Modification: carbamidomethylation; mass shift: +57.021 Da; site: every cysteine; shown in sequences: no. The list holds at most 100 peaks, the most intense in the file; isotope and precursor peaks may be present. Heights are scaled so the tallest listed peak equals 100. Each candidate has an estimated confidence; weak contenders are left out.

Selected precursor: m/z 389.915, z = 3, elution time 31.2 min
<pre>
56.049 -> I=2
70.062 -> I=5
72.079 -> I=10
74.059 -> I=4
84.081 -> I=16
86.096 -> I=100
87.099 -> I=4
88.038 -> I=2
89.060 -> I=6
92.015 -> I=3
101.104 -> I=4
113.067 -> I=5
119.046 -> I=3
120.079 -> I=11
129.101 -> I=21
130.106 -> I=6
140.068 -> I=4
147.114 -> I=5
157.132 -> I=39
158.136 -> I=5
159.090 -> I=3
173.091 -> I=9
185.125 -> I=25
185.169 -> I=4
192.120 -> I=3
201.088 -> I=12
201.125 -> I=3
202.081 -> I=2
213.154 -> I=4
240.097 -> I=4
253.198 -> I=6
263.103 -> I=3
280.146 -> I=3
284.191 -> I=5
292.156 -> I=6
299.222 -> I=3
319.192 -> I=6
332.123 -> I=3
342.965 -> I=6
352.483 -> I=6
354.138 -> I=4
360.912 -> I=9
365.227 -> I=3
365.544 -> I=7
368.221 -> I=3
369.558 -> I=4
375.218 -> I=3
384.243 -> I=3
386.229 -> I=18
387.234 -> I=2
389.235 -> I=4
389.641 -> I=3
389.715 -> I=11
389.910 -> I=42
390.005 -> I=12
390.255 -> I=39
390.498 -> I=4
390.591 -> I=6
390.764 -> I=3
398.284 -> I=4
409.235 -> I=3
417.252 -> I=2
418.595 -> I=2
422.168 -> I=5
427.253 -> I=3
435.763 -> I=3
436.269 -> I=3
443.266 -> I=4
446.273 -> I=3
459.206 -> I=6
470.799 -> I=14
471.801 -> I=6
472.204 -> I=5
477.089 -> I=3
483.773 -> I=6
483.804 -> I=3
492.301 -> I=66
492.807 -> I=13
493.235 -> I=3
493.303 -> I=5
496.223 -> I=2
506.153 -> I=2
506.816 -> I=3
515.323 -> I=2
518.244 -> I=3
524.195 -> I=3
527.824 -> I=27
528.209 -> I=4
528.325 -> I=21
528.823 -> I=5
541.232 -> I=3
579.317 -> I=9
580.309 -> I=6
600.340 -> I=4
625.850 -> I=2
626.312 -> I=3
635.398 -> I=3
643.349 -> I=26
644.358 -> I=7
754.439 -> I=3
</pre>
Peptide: IALVKPEK[Carbamyl]AR 85%
Mods: carbamylation on K8
Theoretical neutral mass: 1166.7135 Da
Explained intensity: 52%
Cleavages seen: 6 of 9
Protein: Programmed cell death protein 5 (L484_010634, W9RM62)
Residues: 124-133
Measured neutral mass: 1166.723 Da
Interpreted peaks:
- 70.062: imm(P)
- 72.079: imm(V)
- 84.081: imm(K-NH3)
- 86.096: imm(L/I)
- 87.099: imm(L/I)+i
- 157.132: a2
- 158.136: a2+i
- 185.125: b2
- 384.243: precursor-NH3³⁺
- 386.229: y6²⁺
- 389.910: precursor³⁺
- 417.252: y3
- 427.253: y7-NH3²⁺
- 435.763: y7²⁺
- 436.269: y7²⁺+i
- 492.301: y8²⁺
- 492.807: y8²⁺+i
- 527.824: y9²⁺
- 528.325: y9²⁺+i
- 528.823: y9²⁺+2i
- 626.312: y5-NH3
- 643.349: y5
- 644.358: y5+i

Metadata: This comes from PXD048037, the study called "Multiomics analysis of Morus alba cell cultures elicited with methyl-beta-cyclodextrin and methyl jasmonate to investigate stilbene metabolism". Source species: Morus alba. The sample: material: suspension culture cells; extract: total protein, phenol extraction, tryptic digest. The digestion used trypsin. Mass spectrometer: 6550 iFunnel Q-TOF LC/MS. Fragmentation method: CID.